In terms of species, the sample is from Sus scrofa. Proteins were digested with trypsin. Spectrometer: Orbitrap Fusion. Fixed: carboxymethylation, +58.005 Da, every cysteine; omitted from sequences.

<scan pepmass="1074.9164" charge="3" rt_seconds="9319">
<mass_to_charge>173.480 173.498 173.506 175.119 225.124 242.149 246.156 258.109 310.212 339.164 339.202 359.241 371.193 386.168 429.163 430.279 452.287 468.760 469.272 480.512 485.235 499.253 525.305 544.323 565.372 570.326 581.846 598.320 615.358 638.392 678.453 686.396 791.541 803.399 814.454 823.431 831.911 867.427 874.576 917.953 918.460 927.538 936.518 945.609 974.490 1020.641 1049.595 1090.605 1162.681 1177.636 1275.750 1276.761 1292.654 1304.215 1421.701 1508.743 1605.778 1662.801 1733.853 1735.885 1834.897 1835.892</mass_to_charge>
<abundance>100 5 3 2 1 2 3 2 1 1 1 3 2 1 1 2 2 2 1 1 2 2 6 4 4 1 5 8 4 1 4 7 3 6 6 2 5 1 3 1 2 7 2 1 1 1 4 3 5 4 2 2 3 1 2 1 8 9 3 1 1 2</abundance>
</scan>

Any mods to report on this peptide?
No, none to report.

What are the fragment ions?
y1 +R = 175.119; y2 +A = 246.156; y3 +L = 359.241; y4 +A = 430.279; y5 +N = 544.323; y6 +A = 615.358; y7 +A = 686.396; y8 +Q = 814.454; y9 +L = 927.538; y10 +Y = 1090.605; y11 +S = 1177.636; y12 +D = 1292.654; y13 +E = 1421.701; y14 +S = 1508.743; y15 +P = 1605.778; y15^2+ = 803.399; y16 +G = 1662.801; y16^2+ = 831.911; y17 +A = 1733.853; y17^2+ = 867.427; y18 +T = 1834.897; y18^2+ = 917.953; y19^2+ +L = 974.490; b2 +IQ = 242.149; b3 +E = 371.193; b4 +Q = 499.253; b5 +V = 598.320; b7 +PQ = 823.431; b8 +L = 936.518; b9 +L = 1049.595; b10 +L = 1162.681; y25-H2O^2+ = 1304.215; b2-NH3 = 225.124; a5 = 570.326; int. QE = 258.109; int. PQL = 339.202; int. QEQ = 386.168; int. PSED = 429.163; int. PQLL = 452.287; int. QEQV = 485.235; int. PQLLL = 565.372; int. PQLLLL = 678.453; y18^2+ isotope = 918.460; y18 isotope = 1835.892

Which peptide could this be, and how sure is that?
IQEQVPQLLLLLTAGPSEDSYLQAANALAR, secure, 99%

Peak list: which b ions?
b2, b3, b4, b5, b7, b8, b9 and b10.

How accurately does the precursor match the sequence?
We calculate m/z 1074.9171, so the error is -0.7 ppm.

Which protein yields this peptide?
Collagen alpha-3(VI) chain (COL6A3, A0A8D0XST9), residues 738 to 767; the same sequence is also encoded elsewhere (other genes: 49).